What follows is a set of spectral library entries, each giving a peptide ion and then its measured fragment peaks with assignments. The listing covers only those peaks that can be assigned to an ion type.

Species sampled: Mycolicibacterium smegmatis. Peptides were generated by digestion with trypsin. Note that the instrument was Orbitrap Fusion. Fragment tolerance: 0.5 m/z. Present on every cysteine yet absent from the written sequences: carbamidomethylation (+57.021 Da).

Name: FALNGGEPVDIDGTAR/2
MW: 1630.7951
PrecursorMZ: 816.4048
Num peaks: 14
157.10 18 y1-H2O
175.14 50 y1
191.13 25 a2
219.13 30 b2
228.15 18 y2-H2O
229.14 30 y2-NH3
404.32 37 y4
486.28 31 b5-NH3
519.35 18 y5
632.31 30 y6
747.42 45 y7
943.56 100 y9
944.47 62 y9 iso1
1186.61 18 y12
ID confidence: 99%